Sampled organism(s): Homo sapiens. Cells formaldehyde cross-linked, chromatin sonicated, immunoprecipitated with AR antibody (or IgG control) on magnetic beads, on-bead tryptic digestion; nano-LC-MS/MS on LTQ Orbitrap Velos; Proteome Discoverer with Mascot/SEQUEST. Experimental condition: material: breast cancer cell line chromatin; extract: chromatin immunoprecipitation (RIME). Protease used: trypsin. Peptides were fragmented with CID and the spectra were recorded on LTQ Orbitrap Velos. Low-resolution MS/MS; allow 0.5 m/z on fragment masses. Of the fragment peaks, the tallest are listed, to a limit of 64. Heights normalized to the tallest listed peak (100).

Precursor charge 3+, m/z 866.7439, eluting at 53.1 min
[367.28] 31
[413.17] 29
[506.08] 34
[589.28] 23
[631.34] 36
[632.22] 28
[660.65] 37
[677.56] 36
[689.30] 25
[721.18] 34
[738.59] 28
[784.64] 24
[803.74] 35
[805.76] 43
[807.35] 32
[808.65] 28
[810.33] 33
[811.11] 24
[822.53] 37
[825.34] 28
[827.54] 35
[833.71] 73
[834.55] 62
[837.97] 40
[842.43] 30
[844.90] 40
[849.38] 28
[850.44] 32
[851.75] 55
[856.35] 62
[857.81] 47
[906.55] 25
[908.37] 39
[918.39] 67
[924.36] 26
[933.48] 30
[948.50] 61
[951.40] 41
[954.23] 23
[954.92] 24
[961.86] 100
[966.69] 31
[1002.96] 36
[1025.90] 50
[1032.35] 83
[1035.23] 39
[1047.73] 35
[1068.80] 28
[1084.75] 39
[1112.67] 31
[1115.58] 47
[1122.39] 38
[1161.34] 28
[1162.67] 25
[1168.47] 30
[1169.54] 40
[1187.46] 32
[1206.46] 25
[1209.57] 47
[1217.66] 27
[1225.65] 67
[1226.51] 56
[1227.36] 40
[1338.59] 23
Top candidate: NFSSVAASSGNTTLN(+0.98)GEDGVEQTAIK
Confidence: 65%
Alternatives: none of these, 35%
Observed mass: 2597.210 Da
Peaks accounted for:
y6 689.30
y14++ 738.59
y18++ 918.39
y19++ 961.86
y21++ 1032.35
y24++ 1169.54
b10 908.37
b6-NH3 589.28
b13-H2O 1206.46
b25-H2O++ 1217.66